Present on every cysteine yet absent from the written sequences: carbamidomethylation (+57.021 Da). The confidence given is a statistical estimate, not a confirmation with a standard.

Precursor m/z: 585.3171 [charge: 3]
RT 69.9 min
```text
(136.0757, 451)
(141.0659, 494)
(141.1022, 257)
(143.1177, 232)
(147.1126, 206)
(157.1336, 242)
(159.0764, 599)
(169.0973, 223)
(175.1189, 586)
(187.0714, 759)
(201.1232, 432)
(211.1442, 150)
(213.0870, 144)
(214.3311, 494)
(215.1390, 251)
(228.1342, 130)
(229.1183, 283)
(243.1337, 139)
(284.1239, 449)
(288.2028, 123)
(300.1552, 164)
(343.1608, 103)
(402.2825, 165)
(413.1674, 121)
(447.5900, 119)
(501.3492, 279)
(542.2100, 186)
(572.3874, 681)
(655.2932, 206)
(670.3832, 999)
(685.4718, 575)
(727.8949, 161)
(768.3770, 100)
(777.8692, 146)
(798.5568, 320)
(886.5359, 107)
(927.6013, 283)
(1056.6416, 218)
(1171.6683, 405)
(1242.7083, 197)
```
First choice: GELDPADEELLAVVRK (confident)
Elemental formula: C76H128N20O27
Calculated monoisotopic mass: 1752.9258 Da
Mass error: +2.1 ppm
Explained intensity: 71%
Fragment assignments:
670.3832,y(12)++
187.0714,b(2)
572.3874,y(5)
159.0764,a(2)
685.4718,y(6)
284.1239,DPA internal
201.1232,LD-CO internal
1171.6683,y(10)
798.5568,y(7)
927.6013,y(8)
229.1183,LD internal
501.3492,y(4)
141.1022,PA-CO internal
215.1390,EL-CO internal
169.0973,PA internal
1056.6416,y(9)
147.1126,y(1)
655.2932,PADEEL internal
1242.7083,y(11)
542.2100,PADEE internal
402.2825,y(3)
300.1552,b(3)
727.8949,y(13)++
213.0870,DP internal
243.1337,EL internal
413.1674,PADE internal

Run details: Sample conditions: organism: Homo sapiens (ancient); material: dental calculus; extract: demineralized, SP3 protein extraction. Digested with trypsin. Which instrument? Q Exactive.